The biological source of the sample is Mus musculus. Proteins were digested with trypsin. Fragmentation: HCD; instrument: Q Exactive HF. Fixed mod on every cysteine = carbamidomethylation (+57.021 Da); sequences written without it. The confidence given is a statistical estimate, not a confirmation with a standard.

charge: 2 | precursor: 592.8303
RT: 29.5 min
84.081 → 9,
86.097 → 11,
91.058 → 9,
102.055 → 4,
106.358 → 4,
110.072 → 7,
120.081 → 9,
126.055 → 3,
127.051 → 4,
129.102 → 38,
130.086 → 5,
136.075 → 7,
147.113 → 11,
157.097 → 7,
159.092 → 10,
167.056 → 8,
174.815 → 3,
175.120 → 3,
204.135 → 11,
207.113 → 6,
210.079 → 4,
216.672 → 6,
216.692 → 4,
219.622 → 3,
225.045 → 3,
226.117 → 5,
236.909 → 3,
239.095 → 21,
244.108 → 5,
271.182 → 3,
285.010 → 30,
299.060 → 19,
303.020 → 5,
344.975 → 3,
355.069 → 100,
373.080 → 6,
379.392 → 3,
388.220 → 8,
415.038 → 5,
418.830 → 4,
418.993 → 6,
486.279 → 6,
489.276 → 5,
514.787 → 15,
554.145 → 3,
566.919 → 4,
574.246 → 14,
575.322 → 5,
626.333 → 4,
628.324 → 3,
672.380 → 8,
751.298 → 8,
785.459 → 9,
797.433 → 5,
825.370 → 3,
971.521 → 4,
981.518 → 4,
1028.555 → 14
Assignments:
147.113	y1
204.135	y2
388.220	y4
672.380	y6
785.459	y7
486.279	y8^2
1028.555	y9
514.787	y9^2
157.097	b2
797.433	b7
981.518	b9
130.086	y1-NH3
129.102	a2
84.081	imm K-NH3
86.097	imm L/I
159.092	imm W
Peptide call: GVGWIRQPSGK - 99%
Calculated mass: 1183.6462 Da | Precursor error: -0.1 ppm | Matched intensity: 32% | Measured neutral mass: 1183.646 Da | Specificity: one end was not made by the enzyme